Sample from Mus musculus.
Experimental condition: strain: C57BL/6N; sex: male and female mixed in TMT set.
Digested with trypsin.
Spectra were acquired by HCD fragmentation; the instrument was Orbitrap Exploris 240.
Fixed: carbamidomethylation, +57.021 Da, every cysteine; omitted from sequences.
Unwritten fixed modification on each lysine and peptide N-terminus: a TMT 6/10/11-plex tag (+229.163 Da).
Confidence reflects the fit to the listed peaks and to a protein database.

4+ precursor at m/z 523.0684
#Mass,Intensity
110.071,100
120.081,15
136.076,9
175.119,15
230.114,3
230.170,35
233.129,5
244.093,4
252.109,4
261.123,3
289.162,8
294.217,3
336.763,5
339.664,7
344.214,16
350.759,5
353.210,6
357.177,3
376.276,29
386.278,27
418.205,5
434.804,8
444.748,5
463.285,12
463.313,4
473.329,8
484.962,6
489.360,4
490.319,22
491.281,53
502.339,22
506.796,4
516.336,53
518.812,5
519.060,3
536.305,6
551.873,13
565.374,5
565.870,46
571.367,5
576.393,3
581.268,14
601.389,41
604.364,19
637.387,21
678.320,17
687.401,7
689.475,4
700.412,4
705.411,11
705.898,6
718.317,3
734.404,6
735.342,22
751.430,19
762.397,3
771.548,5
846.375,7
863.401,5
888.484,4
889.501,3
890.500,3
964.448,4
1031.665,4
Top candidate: KIAPYVAHNFNK
Estimated confidence: very high, 99%
PTMs: only the fixed ones | Elemental formula: C90[13C]12H160N21[15N]3O22 | Calculated mass: 2088.2453 Da | Share of listed intensity explained: 58% | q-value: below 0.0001
What each peak is: H immonium 110.071 | F immonium 120.081 | Y immonium 136.076 | intact tag 230.170 | int(PY-CO) 233.129 | int(HN) 252.109 | int(PY) 261.123 | b1++ 294.217 | b2++ 350.759 | y1+ 376.276 | b3++ 386.278 | b4++ 434.804 | y5++ 444.748 | b9+++ 484.962 | y2+ 490.319 | b5++ 516.336 | precursor-NH3++++ 518.812 | precursor-NH3++++ iso1 519.060 | b6++ 565.870 | b7++ 601.389 | y3+ 637.387 | y4-NH3+ 734.404 | y4+ 751.430 | b3+ 771.548 | y5+ 888.484 | b5+ 1031.665